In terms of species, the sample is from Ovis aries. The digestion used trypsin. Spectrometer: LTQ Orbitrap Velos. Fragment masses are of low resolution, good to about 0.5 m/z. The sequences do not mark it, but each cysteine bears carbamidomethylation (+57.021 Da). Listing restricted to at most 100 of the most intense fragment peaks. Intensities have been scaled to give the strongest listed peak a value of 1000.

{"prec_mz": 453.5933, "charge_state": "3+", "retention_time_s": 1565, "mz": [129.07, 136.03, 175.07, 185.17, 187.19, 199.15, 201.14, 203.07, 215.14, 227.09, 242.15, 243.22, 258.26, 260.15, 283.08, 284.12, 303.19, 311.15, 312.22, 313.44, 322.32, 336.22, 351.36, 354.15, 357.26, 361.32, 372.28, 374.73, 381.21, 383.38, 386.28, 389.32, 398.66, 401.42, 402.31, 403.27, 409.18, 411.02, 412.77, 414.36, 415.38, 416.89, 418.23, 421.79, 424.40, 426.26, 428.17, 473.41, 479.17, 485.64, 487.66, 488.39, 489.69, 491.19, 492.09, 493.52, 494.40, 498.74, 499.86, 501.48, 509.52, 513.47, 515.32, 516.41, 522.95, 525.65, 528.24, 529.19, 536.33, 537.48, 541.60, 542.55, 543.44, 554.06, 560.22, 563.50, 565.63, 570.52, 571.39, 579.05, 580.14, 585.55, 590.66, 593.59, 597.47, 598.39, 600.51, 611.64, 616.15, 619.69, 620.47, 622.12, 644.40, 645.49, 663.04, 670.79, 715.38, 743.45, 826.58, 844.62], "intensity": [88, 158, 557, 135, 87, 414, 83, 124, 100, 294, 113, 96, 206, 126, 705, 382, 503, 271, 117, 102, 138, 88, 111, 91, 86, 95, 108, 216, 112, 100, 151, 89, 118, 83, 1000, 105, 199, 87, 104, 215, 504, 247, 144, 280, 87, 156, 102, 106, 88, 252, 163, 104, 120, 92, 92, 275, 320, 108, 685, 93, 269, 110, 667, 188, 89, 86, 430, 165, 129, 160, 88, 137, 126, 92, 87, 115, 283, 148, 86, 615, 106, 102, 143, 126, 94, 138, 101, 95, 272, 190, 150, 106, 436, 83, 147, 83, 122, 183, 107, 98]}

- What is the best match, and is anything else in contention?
  1. DSGEKVVEIVKR, almost certain

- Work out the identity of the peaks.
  {"y1": 175.07, "b2": 203.07, "b3": 260.15, "y2": 303.19, "y6++": 372.28, "y3": 402.31, "y3 M+1": 403.27, "y11+++": 415.38, "y7++": 421.79, "b9++": 479.17, "y4": 515.32, "y4 M+1": 516.41, "y10++": 579.05, "y5": 644.40, "y5 M+1": 645.49, "b7": 715.38, "y6": 743.45}